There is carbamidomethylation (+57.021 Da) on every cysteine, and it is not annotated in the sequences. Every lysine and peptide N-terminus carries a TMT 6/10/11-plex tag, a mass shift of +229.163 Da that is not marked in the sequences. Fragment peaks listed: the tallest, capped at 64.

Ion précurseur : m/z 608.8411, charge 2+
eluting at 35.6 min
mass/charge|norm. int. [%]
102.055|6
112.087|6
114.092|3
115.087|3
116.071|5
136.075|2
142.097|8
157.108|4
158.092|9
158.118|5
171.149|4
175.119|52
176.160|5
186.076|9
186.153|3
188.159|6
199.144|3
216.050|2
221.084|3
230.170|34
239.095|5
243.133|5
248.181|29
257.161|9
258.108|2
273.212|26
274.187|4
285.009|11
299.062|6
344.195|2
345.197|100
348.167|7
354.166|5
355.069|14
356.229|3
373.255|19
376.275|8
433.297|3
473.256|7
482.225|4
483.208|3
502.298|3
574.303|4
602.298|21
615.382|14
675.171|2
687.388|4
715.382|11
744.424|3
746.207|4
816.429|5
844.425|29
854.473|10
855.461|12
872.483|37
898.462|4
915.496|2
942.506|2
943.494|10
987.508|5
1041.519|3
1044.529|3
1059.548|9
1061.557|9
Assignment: N[Deamidated]QELEVVR
Certainty: firm
Calculated mass: 1215.6662 Da | Intensity explained: 67% | From protein: Dynactin subunit 1 (Dctn1, O08788) | Taxon: Mus musculus | Precursor neutral mass: 1215.668 Da | Stretches of unproven order: none
Assignments: {"102.055": "imm(E)", "112.087": "imm(R-NH3)", "157.108": "y1-H2O", "158.092": "y1-NH3", "171.149": "int VV-CO", "175.119": "y1", "199.144": "int VV", "230.170": "intact tag", "243.133": "int EL", "257.161": "y2-NH3", "258.108": "int QE", "274.187": "y2", "345.197": "b1", "356.229": "y3-NH3", "373.255": "y3", "473.256": "b2", "502.298": "y4", "574.303": "a3", "602.298": "b3", "615.382": "y5", "687.388": "a4", "715.382": "b4", "744.424": "y6", "816.429": "a5", "844.425": "b5", "854.473": "y7-H2O", "855.461": "y7-NH3", "872.483": "y7", "915.496": "a6", "943.494": "b6"}

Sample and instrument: Source species: Mus musculus. Experimental condition: strain: C57BL/6 background; material: tibialis anterior muscle; health: mixed: healthy and Duchenne muscular dystrophy models; time: 16 weeks of age; multiplexed genotypes: wild type, mdx, mdx52 (3 mice each); fraction: IEF fraction 08. The proteins were cleaved with trypsin. Acquisition: HCD on Q Exactive.